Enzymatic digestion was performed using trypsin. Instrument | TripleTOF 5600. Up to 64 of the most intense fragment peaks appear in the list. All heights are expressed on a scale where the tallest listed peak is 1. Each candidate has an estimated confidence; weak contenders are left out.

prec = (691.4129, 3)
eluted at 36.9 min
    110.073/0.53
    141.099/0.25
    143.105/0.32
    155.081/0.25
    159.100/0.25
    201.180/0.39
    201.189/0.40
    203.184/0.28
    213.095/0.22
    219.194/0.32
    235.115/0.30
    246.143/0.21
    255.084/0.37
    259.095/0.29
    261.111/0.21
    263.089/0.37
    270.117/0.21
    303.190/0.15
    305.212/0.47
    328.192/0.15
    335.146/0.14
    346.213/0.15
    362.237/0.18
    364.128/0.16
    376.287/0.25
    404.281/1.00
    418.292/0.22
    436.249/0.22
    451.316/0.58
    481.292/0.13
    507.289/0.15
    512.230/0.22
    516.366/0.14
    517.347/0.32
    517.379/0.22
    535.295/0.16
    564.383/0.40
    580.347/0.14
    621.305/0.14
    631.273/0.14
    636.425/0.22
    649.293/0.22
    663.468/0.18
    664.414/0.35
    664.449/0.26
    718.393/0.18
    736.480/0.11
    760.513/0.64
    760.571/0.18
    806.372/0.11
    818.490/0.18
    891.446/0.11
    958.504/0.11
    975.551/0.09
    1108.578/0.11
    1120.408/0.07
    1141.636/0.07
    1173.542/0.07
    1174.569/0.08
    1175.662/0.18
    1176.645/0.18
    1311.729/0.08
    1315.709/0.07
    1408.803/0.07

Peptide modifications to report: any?
Yes, record an iTRAQ 8-plex tag on the N-terminus and an iTRAQ 8-plex tag on K13.

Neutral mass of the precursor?
Evaluating 3 × (m/z − 1.00728) gives 2071.217 Da.

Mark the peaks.
451.316: y_1 | 663.468: y_3 | 760.513: y_4 | 1141.636: y_7 | 1408.803: y_10 | 404.281: b_1 | 1175.662: b_8 | 376.287: a_1 | 512.230: int PGIED | 649.293: int PGIEDH | 110.073: imm H | 305.212: tag ion

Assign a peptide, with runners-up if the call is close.
1. (+304.21)-VLFPGIEDHPVLK(+304.21)	0.99

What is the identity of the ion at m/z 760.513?
The ion observed at m/z 760.513 is y_4. It represents the last 4 residues (PVLK), charge 1+.

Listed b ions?
b1 and b8.

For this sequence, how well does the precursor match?
The calculated m/z comes out at 691.4170, for an error of -5.9 ppm.

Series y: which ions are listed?
y1, y3, y4, y7 and y10.